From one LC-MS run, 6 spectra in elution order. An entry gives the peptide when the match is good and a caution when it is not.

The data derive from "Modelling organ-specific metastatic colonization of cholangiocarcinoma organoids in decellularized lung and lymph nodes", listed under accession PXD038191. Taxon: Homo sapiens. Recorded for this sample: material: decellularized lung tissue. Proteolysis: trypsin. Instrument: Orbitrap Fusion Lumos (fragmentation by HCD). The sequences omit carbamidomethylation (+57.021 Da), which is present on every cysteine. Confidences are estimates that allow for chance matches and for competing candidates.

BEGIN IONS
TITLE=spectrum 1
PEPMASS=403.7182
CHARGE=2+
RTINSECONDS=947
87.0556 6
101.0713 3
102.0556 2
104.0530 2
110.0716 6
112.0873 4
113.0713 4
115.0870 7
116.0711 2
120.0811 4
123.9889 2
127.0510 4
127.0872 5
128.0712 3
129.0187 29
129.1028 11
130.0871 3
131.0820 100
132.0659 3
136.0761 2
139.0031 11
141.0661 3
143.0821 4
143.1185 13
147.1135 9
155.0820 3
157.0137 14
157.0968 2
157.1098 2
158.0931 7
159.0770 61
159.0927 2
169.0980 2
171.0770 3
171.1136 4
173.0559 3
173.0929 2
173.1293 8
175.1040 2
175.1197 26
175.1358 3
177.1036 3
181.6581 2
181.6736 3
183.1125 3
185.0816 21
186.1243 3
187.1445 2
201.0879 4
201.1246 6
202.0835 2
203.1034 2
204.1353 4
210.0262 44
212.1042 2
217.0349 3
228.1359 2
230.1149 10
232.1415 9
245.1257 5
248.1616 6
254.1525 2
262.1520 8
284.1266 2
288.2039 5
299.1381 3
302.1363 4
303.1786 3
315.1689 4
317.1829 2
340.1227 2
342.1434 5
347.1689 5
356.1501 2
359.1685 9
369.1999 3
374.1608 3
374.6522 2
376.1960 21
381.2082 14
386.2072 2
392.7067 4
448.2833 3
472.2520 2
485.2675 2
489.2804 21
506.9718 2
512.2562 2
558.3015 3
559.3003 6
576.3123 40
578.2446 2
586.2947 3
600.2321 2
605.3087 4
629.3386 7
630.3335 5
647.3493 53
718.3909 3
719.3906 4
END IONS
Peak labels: 175.1197 y1 | 262.1520 y2 | 376.1960 y3 | 489.2804 y4 | 576.3123 y5 | 647.3493 y6 | 718.3909 y7 | 159.0770 b2 | 230.1149 b3 | 157.1098 y1-H2O | 158.0931 y1-NH3 | 245.1257 y2-NH3 | 359.1685 y3-NH3 | 472.2520 y4-NH3 | 558.3015 y5-H2O | 629.3386 y6-H2O | 141.0661 b2-H2O | 212.1042 b3-H2O | 299.1381 b4-H2O | 131.0820 a2 | 115.0870 AA-CO internal | 143.0821 AA internal | 173.1293 SL-CO internal | 183.1125 SL-H2O internal | 201.1246 SL internal | 202.0835 NS internal | 228.1359 LN internal | 315.1689 SLN internal | 386.2072 ASLN internal | 87.0556 imm N | 112.0873 imm R-NH3 | 559.3003 y5-H2O 13C | 719.3906 y7 13C
Shortlist:
* SAASLNSR selected as M+1 0.90
Calculated monoisotopic mass: 804.4090 Da; Explained intensity: 56%; Cleavages seen: 7 of 7; Measured neutral mass: 805.422 Da (M+1 peak)

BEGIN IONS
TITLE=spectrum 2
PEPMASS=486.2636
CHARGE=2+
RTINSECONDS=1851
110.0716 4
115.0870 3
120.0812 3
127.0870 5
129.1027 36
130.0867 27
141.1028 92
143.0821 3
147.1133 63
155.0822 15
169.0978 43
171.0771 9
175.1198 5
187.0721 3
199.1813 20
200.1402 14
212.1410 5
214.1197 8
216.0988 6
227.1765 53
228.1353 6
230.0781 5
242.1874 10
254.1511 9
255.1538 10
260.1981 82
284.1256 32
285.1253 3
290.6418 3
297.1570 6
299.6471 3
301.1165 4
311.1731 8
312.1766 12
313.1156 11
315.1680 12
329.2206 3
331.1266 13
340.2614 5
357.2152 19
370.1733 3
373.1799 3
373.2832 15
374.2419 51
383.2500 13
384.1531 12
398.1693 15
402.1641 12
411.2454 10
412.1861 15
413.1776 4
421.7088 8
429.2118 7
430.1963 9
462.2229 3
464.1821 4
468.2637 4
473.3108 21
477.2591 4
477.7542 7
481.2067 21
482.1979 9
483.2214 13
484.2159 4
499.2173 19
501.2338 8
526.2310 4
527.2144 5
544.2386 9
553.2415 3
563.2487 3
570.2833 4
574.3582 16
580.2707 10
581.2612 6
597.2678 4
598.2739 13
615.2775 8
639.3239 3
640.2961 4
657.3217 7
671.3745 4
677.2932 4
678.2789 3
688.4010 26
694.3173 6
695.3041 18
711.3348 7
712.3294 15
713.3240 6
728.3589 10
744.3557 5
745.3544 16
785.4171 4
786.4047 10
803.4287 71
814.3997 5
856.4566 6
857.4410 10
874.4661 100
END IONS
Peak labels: 147.1133 y1 | 260.1981 y2 | 574.3582 y5 | 688.4010 y6 | 187.0721 b2 | 284.1256 b3 | 398.1693 b4 | 712.3294 b7 | 129.1027 y1-H2O | 130.0867 y1-NH3 | 242.1874 y2-H2O | 357.2152 y3-H2O | 671.3745 y6-NH3 | 580.2707 b6-NH3 | 290.6418 b6-NH3 2+ | 694.3173 b7-H2O | 695.3041 b7-NH3 | 370.1733 a4 | 477.2591 parent-H2O 2+ | 477.7542 parent-NH3 2+ | 315.1680 KAD internal | 429.2118 NKAD internal
Shortlist:
* ADPNKADLK 0.55
Measured neutral mass: 970.513 Da

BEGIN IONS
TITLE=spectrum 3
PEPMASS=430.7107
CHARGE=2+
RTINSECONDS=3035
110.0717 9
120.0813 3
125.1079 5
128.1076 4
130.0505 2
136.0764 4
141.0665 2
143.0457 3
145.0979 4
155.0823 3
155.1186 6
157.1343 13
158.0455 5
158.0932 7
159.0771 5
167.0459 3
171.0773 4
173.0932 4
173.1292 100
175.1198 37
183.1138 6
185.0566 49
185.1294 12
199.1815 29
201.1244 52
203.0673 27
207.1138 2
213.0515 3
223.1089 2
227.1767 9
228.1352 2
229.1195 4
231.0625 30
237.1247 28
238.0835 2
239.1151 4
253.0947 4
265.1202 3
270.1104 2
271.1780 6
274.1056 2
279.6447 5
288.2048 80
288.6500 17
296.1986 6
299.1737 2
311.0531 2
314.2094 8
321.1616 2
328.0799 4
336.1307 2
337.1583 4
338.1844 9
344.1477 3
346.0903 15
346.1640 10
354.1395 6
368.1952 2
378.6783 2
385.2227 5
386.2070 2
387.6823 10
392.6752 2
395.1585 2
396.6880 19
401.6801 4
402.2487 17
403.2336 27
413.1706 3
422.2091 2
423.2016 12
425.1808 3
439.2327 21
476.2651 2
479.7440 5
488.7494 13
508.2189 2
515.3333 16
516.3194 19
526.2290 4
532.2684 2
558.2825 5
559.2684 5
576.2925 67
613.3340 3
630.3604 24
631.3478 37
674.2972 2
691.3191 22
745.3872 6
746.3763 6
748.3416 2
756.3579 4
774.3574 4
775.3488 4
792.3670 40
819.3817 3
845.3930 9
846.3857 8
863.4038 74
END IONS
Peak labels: 175.1198 y1 | 288.2048 y2 | 402.2487 y3 | 515.3333 y4 | 630.3604 y5 | 745.3872 y6 | 231.0625 b2 | 346.0903 b3 | 158.0932 y1-NH3 | 271.1780 y2-NH3 | 385.2227 y3-NH3 | 613.3340 y5-NH3 | 213.0515 b2-H2O | 328.0799 b3-H2O | 203.0673 a2 | 344.1477 DDL internal
Shortlist:
* DDDLNLR 0.95
Calculated monoisotopic mass: 859.4036 Da; Error: +3.8 ppm; Explained intensity: 24%; Cleavages seen: 6 of 6; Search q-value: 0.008; Organism: Homo sapiens; Measured neutral mass: 859.407 Da
Probably co-isolated: LSIIATDHTYR (3+, m/z 430.57): 201.1244 b2 | 314.2094 b3 | 338.1844 y2 | 439.2327 y3 | 576.2925 y4 | 691.3191 y5 | 792.3670 y6 | 863.4038 y7

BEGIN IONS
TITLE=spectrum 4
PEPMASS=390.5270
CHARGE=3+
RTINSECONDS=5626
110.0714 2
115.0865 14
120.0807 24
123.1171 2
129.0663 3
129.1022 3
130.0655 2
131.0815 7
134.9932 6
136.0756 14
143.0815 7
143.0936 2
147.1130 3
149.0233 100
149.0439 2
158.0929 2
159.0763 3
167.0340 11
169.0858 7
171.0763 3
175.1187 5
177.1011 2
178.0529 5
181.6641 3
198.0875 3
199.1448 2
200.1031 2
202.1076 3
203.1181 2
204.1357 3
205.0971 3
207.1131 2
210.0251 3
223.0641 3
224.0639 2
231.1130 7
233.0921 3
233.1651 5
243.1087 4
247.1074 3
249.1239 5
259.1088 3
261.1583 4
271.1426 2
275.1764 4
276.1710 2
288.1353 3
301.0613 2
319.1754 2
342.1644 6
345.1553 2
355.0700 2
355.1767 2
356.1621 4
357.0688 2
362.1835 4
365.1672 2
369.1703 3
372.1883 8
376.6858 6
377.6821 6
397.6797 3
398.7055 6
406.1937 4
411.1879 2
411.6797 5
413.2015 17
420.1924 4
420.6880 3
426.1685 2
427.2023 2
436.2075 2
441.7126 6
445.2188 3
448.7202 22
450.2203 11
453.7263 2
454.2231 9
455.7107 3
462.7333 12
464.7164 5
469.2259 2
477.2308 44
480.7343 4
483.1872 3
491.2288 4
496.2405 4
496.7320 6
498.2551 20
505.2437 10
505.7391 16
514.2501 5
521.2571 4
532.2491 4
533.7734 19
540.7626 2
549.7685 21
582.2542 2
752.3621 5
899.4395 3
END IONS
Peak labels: -
Shortlist: unknown
Measured neutral mass: 1168.559 Da

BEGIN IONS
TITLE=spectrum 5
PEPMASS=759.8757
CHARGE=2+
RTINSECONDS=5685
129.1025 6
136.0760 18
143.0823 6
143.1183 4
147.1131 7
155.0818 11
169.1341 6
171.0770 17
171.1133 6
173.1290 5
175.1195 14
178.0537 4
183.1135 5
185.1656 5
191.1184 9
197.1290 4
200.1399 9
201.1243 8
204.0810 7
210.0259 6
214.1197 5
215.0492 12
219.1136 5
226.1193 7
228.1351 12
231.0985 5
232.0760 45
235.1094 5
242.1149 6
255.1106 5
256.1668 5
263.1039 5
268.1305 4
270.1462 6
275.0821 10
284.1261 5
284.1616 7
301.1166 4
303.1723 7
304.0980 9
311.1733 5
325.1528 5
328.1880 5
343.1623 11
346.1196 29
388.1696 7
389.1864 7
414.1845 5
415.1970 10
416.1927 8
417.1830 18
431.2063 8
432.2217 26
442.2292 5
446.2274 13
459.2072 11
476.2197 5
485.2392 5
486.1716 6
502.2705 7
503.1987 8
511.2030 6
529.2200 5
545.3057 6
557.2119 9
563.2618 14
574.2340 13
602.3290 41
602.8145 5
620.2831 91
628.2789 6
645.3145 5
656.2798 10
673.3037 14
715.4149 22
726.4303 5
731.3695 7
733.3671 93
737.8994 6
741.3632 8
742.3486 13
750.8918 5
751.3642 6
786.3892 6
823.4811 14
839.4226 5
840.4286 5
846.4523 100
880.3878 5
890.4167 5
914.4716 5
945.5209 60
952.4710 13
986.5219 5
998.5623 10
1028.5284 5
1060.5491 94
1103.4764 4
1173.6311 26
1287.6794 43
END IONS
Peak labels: -
Shortlist: no reliable match
Measured neutral mass: 1517.737 Da

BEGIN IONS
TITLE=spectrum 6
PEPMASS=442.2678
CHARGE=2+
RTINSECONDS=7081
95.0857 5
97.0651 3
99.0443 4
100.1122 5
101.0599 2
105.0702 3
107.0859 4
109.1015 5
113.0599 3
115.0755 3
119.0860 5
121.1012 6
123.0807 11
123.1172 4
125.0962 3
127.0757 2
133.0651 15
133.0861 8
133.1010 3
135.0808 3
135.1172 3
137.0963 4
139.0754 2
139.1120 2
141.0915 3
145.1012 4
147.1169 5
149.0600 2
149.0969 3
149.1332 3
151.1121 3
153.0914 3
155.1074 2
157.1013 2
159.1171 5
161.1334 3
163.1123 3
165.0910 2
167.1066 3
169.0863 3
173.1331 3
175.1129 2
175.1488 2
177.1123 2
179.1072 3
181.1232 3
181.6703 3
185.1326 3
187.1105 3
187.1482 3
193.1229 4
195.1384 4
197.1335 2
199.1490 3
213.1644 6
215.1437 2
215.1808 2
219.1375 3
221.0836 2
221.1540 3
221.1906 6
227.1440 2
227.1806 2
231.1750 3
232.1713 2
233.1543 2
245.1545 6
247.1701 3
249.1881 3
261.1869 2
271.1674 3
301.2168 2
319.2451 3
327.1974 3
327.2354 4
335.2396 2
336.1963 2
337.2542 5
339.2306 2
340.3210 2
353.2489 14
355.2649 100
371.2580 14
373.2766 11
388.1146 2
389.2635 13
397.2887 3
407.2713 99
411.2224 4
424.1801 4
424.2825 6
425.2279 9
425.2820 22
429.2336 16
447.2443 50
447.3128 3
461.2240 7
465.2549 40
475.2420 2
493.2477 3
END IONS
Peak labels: -
Shortlist: no peptide assigned
Measured neutral mass: 882.521 Da